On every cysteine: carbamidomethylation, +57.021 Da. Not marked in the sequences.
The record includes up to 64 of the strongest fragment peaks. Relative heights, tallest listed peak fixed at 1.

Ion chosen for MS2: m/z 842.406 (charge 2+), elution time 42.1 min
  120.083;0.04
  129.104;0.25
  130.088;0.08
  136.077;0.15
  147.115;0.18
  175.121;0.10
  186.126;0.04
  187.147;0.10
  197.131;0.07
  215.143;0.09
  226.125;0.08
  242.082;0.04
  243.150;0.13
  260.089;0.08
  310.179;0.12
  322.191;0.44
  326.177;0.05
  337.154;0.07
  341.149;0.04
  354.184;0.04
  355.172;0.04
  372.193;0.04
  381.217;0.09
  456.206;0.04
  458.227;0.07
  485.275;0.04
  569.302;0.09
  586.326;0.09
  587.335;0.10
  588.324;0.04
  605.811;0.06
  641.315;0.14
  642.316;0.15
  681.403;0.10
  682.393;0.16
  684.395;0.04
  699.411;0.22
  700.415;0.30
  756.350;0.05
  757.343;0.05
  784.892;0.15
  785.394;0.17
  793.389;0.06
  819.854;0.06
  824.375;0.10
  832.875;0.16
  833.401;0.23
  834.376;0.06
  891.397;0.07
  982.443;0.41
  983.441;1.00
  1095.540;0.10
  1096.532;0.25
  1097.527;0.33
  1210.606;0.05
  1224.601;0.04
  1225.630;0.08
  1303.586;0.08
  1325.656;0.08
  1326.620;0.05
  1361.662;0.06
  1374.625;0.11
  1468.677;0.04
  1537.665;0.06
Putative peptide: DGSVDFNRPWEAYK (prob. 99%)
Modified residues: none
Molecular formula: C76H106N20O24
Calculated mass: 1682.7689 Da
Explained intensity: 28%
Taxon: Homo sapiens
Measured neutral mass: 1682.797 Da
Peptide ends: one end was not made by the enzyme
Order taken from the database: G2-S3, F6-R8, P9-E11
Assigned peaks:
m/z 147.115: y1
m/z 310.179: y2
m/z 381.217: y3
m/z 793.389: y6
m/z 1210.606: y9
m/z 605.811: y9^2
m/z 1325.656: y10
m/z 784.892: y13^2
m/z 260.089: b3
m/z 891.397: b8
m/z 1303.586: b11
m/z 1374.625: b12
m/z 1537.665: b13
m/z 129.104: y1-H2O
m/z 130.088: y1-NH3
m/z 242.082: b3-H2O
m/z 341.149: b4-H2O
m/z 833.401: parent-H2O^2
m/z 120.083: imm. F
m/z 136.077: imm. Y
m/z 785.394: y13^2 M+1

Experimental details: The sample was obtained from Homo sapiens. Experimental condition: strain: HK-2; material: cells; treatment: sodium oxalate. The digesting enzyme was trypsin. The mass spectrometer used was Q Exactive, with HCD as the fragmentation method.